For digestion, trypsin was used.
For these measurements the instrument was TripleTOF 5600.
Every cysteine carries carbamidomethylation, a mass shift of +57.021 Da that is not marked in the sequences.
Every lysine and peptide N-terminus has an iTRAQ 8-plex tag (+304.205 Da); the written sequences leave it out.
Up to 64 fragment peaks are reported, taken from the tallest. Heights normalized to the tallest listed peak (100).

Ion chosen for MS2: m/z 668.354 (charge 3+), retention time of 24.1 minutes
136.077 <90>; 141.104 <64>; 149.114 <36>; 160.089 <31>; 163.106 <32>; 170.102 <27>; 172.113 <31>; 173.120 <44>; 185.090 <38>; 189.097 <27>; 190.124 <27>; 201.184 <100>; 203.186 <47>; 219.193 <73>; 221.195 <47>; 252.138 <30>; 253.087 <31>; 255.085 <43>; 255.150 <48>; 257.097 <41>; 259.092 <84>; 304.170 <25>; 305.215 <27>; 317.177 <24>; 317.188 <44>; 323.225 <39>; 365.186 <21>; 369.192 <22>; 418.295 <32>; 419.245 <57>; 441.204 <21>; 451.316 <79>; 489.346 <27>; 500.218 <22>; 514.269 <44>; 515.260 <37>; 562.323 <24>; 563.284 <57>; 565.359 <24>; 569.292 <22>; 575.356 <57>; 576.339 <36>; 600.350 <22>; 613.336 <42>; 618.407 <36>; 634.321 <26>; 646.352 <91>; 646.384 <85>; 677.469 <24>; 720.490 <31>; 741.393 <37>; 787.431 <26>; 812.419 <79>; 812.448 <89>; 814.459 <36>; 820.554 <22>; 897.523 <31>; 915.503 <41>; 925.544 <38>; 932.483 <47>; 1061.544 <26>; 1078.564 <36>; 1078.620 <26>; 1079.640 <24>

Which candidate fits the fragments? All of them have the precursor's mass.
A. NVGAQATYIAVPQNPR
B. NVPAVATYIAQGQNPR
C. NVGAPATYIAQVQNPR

Answer C: NVGAPATYIAQVQNPR.

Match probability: 99%
What each peak is:
* 136.08 = imm. Y
* 255.15 = y2-NH3
* 369.19 = y3-NH3
* 419.25 = b1
* 514.27 = y4
* 575.36 = b3
* 613.34 = y5
* 646.38 = b4
* 741.39 = y6
* 812.45 = y7
* 814.46 = b6
* 897.52 = b7-H2O
* 915.50 = b7
* 1061.54 = b8-NH3
* 1078.56 = b8